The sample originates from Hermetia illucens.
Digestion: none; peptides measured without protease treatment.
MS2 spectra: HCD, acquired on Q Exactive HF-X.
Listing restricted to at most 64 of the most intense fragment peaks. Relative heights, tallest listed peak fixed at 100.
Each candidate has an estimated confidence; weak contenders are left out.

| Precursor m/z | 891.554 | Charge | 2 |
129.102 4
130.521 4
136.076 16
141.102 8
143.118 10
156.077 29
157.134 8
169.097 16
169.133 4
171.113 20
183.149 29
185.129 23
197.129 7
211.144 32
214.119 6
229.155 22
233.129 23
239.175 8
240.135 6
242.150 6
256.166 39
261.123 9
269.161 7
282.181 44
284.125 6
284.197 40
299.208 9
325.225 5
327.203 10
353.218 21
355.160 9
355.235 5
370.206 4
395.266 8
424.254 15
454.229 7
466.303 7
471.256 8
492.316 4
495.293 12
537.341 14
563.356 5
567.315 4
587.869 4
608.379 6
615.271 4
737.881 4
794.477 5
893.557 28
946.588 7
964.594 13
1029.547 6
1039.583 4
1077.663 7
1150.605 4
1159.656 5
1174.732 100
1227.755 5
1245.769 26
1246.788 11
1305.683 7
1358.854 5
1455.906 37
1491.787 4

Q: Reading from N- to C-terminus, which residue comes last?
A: L/I, that is, leucine or isoleucine.

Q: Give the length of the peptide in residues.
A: Residues: 19.

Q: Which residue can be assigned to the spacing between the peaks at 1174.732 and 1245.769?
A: For a gap of 71.037, the match is alanine (A), with residue mass 71.037.

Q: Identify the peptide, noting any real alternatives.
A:
#1 IAAAPIAPIAPVARVAAPL (99%)

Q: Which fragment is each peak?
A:
- 1174.732: y12
- 282.181: y3-H2O
- 256.166: b3
- 1455.906: y15
- 211.144: y2-H2O
- 893.557: y9
- 1245.769: y13
- 185.129: b2
- 229.155: y2
- 353.218: y4-H2O
- 171.113: int VA
- 169.097: int AP
- 424.254: b5
- 537.341: b6
- 964.594: y10
- 327.203: b4
- 143.118: int VA-CO
- 299.208: a4
- 395.266: int IAPI
- 157.134: a2
- 141.102: int AP-CO
- 197.129: int PV
- 608.379: b7
- 240.135: int AAP
- 214.119: int AAA
- 242.150: int VAA
- 563.356: int PIAPIA
- 1358.854: y14
- 587.869: y12++
- 169.133: int PV-CO
- 492.316: int PIAPI

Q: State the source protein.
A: Uncharacterized protein (HERILL_LOCUS13490, A0A7R8Z003), residues 60 to 78.